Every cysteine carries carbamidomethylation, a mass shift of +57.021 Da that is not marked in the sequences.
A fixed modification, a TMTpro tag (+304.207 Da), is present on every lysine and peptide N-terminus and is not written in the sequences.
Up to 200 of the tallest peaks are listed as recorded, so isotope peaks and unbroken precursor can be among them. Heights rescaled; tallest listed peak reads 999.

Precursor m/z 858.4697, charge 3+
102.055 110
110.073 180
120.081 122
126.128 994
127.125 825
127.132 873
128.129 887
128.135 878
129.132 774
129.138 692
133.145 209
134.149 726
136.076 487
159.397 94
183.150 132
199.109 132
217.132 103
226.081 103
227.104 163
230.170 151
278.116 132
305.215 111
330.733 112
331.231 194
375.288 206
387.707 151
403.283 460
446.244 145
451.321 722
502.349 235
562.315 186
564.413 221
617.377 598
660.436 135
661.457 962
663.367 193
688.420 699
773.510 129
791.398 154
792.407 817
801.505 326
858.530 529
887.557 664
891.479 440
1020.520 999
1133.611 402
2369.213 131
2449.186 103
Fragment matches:
  1020.52 b6
  126.13 tag reporter
  661.46 y3
  128.13 tag reporter
  128.14 tag reporter
  127.13 tag reporter
  127.13 tag reporter
  792.41 b4
  129.13 tag reporter
  134.15 tag reporter
  451.32 y1
  129.14 tag reporter
  887.56 y5
  136.08 immonium Y
  891.48 b5
  1133.61 b7
  564.41 y2
  133.15 tag reporter
  331.23 y3++
  663.37 b3
  562.32 b2
  227.10 internal PE
  278.12 internal YN
  199.11 internal PE-CO
  120.08 immonium F
  305.22 cleaved tag
  102.06 immonium E
Sequence: QETEVELYNEFPEPIK, good, 90%
Mods: only the fixed ones | Error: +12.2 ppm | Bonds covered: 10 of 15 | Precursor neutral mass: 2572.387 Da | Order taken from the database: Q1-E2, Y8-F11, P12-E13

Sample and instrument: Organism(s): Mus musculus. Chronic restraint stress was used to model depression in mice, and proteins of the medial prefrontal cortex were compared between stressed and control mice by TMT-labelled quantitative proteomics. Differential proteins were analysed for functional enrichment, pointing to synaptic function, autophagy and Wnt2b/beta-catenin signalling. Recorded for this sample: material: medial prefrontal cortex. Protease used: trypsin. What were the spectra measured on? Orbitrap Fusion Lumos.